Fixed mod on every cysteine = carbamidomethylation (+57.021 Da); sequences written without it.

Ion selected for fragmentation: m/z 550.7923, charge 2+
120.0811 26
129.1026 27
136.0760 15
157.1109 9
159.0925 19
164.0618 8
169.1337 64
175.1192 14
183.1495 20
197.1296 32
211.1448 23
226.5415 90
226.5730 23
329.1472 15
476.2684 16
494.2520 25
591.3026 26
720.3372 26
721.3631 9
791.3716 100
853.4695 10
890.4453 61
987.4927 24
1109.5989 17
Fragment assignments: 175.1192 -> y1 +R; 476.2684 -> y4 +MLG; 591.3026 -> y5 +D; 720.3372 -> y6 +E; 791.3716 -> y7 +A; 890.4453 -> y8 +V; 987.4927 -> y9 +P; 494.2520 -> y9^2; 211.1448 -> b2 +LP; 183.1495 -> a2; 169.1337 -> internal-PV-CO; 197.1296 -> internal-PV
Interpretation: LPVAEDMLGR
Estimated confidence: 99%
Modifications: none; Elemental formula: C47H81N13O15S; Calculated mass: 1099.5696 Da; Intensity explained: 61%; Backbone bonds with an ion: 7 of 9; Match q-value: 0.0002; Observed mass: 1099.570 Da

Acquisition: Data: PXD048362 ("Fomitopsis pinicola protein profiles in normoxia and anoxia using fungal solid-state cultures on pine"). The specimen is from Fomitopsis pinicola. Protein digestion was performed with trypsin. Acquisition instrument: Orbitrap Exploris 480.